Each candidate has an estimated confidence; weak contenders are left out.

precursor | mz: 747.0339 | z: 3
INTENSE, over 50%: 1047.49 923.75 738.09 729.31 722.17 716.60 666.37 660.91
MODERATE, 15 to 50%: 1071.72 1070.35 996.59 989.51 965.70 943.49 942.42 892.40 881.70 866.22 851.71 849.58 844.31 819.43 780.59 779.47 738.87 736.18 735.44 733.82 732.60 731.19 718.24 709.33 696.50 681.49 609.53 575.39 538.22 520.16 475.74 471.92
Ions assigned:
538.22  y4
660.91  y10++
666.37  y5
696.50  y11++
731.19  b12++
779.47  y6
780.59  y6 iso1
851.71  b14++
892.40  y14++
942.42  y7
965.70  b16++
1047.49  b17++
1070.35  y8
Best hit: IDLNYQTASYQYLQDLYK (confidence 90%)
Modifications: none; Theoretical neutral mass: 2238.0845 Da; Precursor error: -2.0 ppm; Bonds covered: 10 of 17; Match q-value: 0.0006

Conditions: The study's record names Bathymodiolus thermophilus and Bathymodiolus azoricus. Conditions of this sample: material: gill tissue. Protein digestion was performed with trypsin. Fragment tolerance: 0.5 m/z.